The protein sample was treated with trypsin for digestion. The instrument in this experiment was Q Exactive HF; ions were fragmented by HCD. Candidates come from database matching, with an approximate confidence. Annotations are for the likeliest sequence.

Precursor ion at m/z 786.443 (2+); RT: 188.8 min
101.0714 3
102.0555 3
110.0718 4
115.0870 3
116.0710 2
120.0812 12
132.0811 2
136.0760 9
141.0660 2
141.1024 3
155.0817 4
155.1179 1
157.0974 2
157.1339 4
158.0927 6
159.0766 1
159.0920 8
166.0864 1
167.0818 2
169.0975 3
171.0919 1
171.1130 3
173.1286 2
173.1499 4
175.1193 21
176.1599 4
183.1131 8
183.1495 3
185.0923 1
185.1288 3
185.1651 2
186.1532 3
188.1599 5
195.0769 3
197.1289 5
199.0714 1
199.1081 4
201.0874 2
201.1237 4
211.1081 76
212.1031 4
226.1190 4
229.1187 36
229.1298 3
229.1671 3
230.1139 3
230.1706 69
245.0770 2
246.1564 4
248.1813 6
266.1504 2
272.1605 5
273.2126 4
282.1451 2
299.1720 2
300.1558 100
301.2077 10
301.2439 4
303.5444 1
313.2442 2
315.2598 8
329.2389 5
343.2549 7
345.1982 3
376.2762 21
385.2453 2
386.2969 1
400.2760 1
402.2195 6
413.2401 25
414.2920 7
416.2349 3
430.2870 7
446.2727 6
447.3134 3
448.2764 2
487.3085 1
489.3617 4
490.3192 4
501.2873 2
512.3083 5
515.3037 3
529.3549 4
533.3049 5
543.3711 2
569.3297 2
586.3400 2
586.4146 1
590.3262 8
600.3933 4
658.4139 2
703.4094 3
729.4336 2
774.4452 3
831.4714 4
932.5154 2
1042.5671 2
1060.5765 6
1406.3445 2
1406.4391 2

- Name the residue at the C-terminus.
  It is arginine (R).

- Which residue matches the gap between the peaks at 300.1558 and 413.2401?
  They sit 113.0843 apart, and that matches leucine or isoleucine (L/I) (residue mass 113.0841).

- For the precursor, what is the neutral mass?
  The expression (m/z − 1.00728) × 2 evaluates to 1570.871 Da.

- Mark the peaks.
  y1 175.1193, y2 246.1564, y4 446.2727, y5 533.3049, y6 590.3262, y7 703.4094, y8 774.4452, y9 831.4714, y9++ 416.2349, y10 932.5154, y12 1060.5765, b2 229.1187, b3 300.1558, b4 413.2401, b5 512.3083, b6 569.3297, y1-NH3 158.0927, y2-NH3 229.1298, y12-H2O 1042.5671, b2-H2O 211.1081, b3-H2O 282.1451, a1 102.0555, a2 201.1237, a3 272.1605, a4 385.2453, internal-TG-H2O 141.0660, internal-VG 157.0974, internal-AI-CO 157.1339, internal-TG 159.0766, internal-VA 171.1130, internal-AI 185.1288, internal-GAT-H2O 212.1031, internal-GAT 230.1139, internal-GAIG 299.1720

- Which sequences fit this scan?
  [Acetyl]-SVAIVGATGAIGSSIAR (very strong, 99%)

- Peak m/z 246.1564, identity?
  Ion: y2. m/z: 246.1564. Corresponds to the last 2 residues (AR), charge 1+.

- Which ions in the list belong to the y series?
  y1, y2, y4, y5, y6, y7, y8, y9, y10 and y12.

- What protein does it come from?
  Short chain dehydrogenase (EHUX00137_LOCUS25628, A0A6T0GGX3), residues 2 to 18.